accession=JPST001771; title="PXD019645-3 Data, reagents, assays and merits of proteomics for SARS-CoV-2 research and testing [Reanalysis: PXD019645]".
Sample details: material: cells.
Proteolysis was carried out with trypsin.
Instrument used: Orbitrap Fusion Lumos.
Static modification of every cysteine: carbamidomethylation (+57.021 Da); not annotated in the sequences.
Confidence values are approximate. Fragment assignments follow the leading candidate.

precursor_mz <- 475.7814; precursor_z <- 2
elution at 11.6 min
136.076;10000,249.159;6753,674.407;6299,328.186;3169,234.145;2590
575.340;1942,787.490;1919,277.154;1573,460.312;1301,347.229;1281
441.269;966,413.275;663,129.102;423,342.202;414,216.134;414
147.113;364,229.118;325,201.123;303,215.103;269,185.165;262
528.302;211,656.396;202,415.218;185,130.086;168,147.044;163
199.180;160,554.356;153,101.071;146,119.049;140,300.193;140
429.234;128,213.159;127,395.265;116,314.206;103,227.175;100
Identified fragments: y1+ (147.113), y2+ (234.145), y3+ (347.229), y4+ (460.312), y5+ (575.340), y6+ (674.407), y7+ (787.490), b2+ (277.154), y1-H2O+ (129.102), y1-NH3+ (130.086), y2-H2O+ (216.134), y6-H2O+ (656.396), a2+ (249.159), internal LV-CO (185.165), internal LI-CO (199.180), internal IS (201.123), internal LV (213.159), internal VD (215.103), internal LI (227.175), internal DL (229.118), internal LIS (314.206), internal LVD (328.186), internal DLI (342.202), internal DLIS (429.234), internal LVDL (441.269), imm Y (136.076)
Sequence: YLVDLISK
Probability correct: 0.99
Mods: none
Formula: C45H75N9O13
Theoretical neutral mass: 949.5484 Da
Precursor mass error: -0.2 ppm
Matched intensity: 96%
Bonds covered: 7 of 7
Measured neutral mass: 949.548 Da
Stretches of unproven order: none